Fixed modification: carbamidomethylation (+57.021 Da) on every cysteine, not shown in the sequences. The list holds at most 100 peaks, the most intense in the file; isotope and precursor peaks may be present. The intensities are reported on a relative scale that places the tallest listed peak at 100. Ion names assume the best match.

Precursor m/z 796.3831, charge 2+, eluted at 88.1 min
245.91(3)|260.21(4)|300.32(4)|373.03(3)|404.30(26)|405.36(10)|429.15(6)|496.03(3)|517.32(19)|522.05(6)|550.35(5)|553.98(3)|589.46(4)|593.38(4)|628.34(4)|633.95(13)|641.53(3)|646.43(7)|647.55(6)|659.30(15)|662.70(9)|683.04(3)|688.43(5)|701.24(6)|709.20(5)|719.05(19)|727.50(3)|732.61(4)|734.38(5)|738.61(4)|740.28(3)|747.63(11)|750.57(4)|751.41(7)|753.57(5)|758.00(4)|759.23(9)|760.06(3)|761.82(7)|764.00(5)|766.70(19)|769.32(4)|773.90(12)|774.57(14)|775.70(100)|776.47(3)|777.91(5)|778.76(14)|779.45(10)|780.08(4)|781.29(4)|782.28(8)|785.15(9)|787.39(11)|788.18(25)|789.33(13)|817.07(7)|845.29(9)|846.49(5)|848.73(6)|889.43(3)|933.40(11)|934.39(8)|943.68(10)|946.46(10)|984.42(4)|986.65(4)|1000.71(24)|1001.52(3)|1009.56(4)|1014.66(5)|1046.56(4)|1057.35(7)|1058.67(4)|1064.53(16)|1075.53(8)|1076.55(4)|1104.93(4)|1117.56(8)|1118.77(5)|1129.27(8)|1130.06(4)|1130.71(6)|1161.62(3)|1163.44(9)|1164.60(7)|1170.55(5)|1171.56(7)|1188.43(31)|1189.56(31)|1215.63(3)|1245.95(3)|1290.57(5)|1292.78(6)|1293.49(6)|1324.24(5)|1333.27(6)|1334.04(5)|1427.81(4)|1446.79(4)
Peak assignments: 404.30 y3 +PCK; 517.32 y4 +L; 646.43 y5 +E; 747.63 y6 +T; 933.40 y7 +W; 1064.53 y8 +M; 1163.44 y9 +V; 300.32 b2 +LW; 429.15 b3 +E; 659.30 b5 +VM; 845.29 b6 +W; 946.46 b7 +T; 1075.53 b8 +E; 1188.43 b9 +L; 628.34 y5-H2O; 1046.56 y8-H2O; 1170.55 b9-H2O; 1427.81 b11-H2O; 787.39 precursor-H2O++; 405.36 y3 isotope; 846.49 b6 isotope; 934.39 y7 isotope; 1076.55 b8 isotope; 1164.60 y9 isotope
ID: LWEVMWTELPCK (99%)
Chemical formula: C74H110N16O19S2
Precursor error: -3.6 ppm
Matched intensity: 28%
Protein: TBC1 domain family member 15 (Tbc1d15, Q9CXF4)
Residues: 531-542
Protein's organism: Mus musculus
Neutral mass: 1590.752 Da
Order not fixed by the main ion series: L1-W2, P10-K12

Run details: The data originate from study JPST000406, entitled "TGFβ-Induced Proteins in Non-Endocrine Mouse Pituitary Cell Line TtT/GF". This one is from Mus musculus. Experimental condition: strain: TtT/GF; material: cultured cells; silac mix: vehicle (light) and TGFβ (heavy); fraction: fraction 4. Digestion of the proteins employed trypsin. The instrument used was LTQ Orbitrap. Fragment masses are of low resolution, good to about 0.5 m/z.